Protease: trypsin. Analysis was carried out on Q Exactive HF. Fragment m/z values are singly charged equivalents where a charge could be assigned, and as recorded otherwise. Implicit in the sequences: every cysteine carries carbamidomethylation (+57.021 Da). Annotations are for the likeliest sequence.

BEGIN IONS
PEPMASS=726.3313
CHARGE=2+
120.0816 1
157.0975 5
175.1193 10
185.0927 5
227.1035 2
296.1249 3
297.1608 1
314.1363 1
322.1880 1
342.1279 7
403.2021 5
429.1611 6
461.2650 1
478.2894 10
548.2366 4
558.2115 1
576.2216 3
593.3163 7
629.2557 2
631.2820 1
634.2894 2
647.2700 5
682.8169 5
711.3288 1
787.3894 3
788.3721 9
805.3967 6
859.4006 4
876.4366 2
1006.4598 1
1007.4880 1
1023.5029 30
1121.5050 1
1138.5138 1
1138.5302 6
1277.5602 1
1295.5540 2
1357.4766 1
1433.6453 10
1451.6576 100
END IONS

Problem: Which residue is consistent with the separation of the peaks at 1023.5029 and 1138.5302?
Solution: A gap of 115.0273 fits aspartate (D), residue mass 115.0269.

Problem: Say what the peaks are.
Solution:
175.1193 → y1 +R
478.2894 → y3 +FR
593.3163 → y4 +D
805.3967 → y6 +PD
403.2021 → y6^2
876.4366 → y7 +A
1023.5029 → y8 +F
1138.5302 → y9 +D
634.2894 → y10^2 +E
682.8169 → y11^2 +P
185.0927 → b2 +SP
314.1363 → b3 +E
429.1611 → b4 +D
647.2700 → b6 +FA
461.2650 → y3-NH3
787.3894 → y6-H2O
788.3721 → y6-NH3
859.4006 → y7-NH3
1121.5050 → y9-NH3
296.1249 → b3-H2O
629.2557 → b6-H2O
157.0975 → a2
1451.6576 → prec
227.1035 → PE internal
342.1279 → PED internal
631.2820 → PDDFR internal
120.0816 → Imm-F

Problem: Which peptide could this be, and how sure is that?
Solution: SPEDFAPDDFRR - 99%